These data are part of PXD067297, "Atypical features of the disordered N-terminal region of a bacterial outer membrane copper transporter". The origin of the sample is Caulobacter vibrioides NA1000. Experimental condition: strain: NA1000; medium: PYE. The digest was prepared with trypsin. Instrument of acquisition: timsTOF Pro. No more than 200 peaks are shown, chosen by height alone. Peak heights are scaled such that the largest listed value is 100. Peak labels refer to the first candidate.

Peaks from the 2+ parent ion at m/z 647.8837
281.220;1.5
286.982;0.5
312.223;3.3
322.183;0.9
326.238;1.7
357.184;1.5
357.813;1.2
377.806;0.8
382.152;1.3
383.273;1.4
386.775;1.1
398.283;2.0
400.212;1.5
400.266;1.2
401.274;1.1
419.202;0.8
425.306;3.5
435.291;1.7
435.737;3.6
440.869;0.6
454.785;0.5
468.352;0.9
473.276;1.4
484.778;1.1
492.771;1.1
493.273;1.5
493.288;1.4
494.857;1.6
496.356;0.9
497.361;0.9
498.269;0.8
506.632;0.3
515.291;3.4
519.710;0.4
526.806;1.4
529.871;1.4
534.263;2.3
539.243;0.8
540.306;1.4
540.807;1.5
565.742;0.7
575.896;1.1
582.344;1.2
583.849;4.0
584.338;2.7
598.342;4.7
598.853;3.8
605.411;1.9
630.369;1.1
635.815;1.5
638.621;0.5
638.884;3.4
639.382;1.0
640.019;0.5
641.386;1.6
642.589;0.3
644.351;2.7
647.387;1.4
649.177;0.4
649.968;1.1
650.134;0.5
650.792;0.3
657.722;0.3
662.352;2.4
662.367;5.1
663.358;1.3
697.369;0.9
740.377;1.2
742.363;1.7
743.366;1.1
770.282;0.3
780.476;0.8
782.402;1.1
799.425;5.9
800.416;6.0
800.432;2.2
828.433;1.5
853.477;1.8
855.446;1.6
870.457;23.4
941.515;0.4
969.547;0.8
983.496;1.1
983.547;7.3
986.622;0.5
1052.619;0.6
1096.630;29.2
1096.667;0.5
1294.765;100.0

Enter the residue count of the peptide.
It contains 11 residues.

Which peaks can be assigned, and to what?
400.27 y3, 515.29 y4, 662.37 y5, 799.43 y6, 400.21 y6^2, 870.46 y7, 435.74 y7^2, 983.55 y8, 1096.63 y9, 598.34 y10^2, 312.22 b3, 425.31 b4, 496.36 b5, 780.48 b7, 498.27 y4-NH3, 644.35 y5-H2O, 782.40 y6-NH3, 540.31 y9-NH3^2, 468.35 a5, 638.88 precursor-H2O^2, 1294.77 precursor, 419.20 internal FDR, 540.81 y9-NH3^2+i, 639.38 precursor-H2O^2+i, 800.43 y6+i

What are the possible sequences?
VVLLAHFDRPK [almost certain]

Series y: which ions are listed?
y3, y4, y5, y6, y7, y8, y9 and y10.

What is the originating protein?
Phosphoglycerate kinase (pgk, B8H4J9), residues 54 to 64.